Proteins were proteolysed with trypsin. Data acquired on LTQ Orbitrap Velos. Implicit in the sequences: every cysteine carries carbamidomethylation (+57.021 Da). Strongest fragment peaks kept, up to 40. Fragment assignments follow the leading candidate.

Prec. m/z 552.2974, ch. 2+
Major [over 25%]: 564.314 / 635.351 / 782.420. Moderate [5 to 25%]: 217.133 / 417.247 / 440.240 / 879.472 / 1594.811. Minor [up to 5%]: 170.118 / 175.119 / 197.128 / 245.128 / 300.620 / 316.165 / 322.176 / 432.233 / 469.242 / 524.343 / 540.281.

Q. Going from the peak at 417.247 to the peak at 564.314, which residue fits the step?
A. A gap of 147.067 fits phenylalanine (F), residue mass 147.068.

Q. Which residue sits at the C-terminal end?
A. Arginine, i.e. R.

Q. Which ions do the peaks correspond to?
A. 175.119 -> y1 | 417.247 -> y3 | 564.314 -> y4 | 635.351 -> y5 | 782.420 -> y6 | 879.472 -> y7 | 440.240 -> y7^2+ | 322.176 -> b3 | 469.242 -> b4 | 540.281 -> b5 | 197.128 -> a2 | 217.133 -> int PF-CO | 245.128 -> int PF | 316.165 -> int PFA

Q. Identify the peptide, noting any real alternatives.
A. [Gln->pyro-Glu]-QIPFAFLER
Conf.: near certain, 99%

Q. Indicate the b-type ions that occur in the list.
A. b3, b4 and b5.

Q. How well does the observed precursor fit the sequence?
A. The m/z calculates to 552.2978, so the error is -0.8 ppm.